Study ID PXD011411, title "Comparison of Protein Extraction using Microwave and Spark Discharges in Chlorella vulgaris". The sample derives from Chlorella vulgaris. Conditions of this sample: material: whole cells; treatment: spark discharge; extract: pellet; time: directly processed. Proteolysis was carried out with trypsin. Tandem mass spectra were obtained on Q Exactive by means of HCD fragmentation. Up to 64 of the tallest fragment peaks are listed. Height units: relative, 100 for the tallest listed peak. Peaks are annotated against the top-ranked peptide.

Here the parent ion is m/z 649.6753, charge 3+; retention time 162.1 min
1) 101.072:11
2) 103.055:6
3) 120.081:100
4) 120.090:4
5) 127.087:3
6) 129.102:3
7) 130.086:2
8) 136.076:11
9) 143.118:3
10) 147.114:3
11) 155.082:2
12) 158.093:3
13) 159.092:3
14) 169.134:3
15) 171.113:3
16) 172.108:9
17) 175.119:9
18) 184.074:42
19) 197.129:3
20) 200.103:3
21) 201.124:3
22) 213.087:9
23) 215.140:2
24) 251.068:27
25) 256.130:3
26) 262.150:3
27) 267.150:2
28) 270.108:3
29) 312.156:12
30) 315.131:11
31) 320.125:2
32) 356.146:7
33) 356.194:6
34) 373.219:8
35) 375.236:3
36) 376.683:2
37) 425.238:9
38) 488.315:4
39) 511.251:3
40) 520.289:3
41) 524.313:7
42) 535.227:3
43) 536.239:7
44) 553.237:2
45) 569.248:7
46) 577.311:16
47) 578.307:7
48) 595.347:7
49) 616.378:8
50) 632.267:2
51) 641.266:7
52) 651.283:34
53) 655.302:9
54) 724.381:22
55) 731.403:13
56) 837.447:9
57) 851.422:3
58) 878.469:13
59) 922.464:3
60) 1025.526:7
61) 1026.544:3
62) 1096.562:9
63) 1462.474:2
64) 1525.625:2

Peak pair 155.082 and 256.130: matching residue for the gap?
They sit 101.048 apart, and that matches threonine (T) (residue mass 101.048).

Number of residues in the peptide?
The peptide has 18 residues.

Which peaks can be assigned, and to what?
175.119 y1 +R, 262.150 y2 +S, 375.236 y3 +L, 488.315 y4 +L, 616.378 y5 +Q, 731.403 y6 +D, 878.469 y7 +F, 1025.526 y8 +F, 1096.562 y9 +A, 155.082 b2 +GP, 256.130 b3 +T, 655.302 b7, 851.422 b9 +PV, 922.464 b10 +A, 158.093 y1-17, 837.447 y15-18(2+), 127.087 a2, 312.156 DPV internal, 101.072 Imm-Q, 120.081 Imm-F

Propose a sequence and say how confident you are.
  GPTVGQDPVAFFDQLLSR [0.90]